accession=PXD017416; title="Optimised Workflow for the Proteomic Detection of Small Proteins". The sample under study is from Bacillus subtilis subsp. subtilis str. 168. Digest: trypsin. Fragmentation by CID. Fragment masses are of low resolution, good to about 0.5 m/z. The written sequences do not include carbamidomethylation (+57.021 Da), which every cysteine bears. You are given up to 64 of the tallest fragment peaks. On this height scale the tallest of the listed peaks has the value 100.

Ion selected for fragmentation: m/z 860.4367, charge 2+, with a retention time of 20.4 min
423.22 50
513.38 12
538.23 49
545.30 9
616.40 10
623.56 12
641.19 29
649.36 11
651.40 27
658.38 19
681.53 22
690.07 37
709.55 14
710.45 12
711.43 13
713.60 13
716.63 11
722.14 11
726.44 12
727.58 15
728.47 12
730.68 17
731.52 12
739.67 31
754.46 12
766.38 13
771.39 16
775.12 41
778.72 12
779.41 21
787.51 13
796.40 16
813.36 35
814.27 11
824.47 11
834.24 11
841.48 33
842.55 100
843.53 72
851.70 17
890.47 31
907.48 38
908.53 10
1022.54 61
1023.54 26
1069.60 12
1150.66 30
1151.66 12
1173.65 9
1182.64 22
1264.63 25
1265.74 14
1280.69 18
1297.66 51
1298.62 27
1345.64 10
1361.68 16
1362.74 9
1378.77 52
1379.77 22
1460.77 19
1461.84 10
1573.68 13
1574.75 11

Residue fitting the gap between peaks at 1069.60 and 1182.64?
A residue mass of 113.08, that of leucine or isoleucine (L/I), matches the observed gap of 113.04.

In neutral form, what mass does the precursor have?
1718.859 Da; that is (m/z − 1.00728) times 2.

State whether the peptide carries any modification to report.
None.

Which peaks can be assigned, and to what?
423.22 (y3); 538.23 (y4); 651.40 (y5); 779.41 (y6); 907.48 (y7); 1022.54 (y8); 1150.66 (y9); 1264.63 (y10); 1378.77 (y11); 690.07 (y11++); 739.67 (y12++); 775.12 (y13++); 813.36 (b8); 1069.60 (b10); 1182.64 (b11); 1297.66 (b12); 649.36 (b12++); 1573.68 (b14); 787.51 (b14++); 890.47 (y7-NH3); 1361.68 (y11-NH3); 796.40 (b8-NH3); 1280.69 (b12-NH3); 1460.77 (b13 or y12-NH3); 851.70 (p-H2O++); 814.27 (b8 isotope); 908.53 (y7 isotope); 1023.54 (y8 isotope); 1151.66 (y9 isotope); 1265.74 (y10 isotope); 1298.62 (b12 isotope); 1362.74 (y11-NH3 isotope); 1379.77 (y11 isotope); 1574.75 (b14 isotope)

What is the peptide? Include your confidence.
GNAVNNKDQQIDYLK
Match confidence: high, 99%

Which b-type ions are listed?
b8, b10, b11, b12 and b14.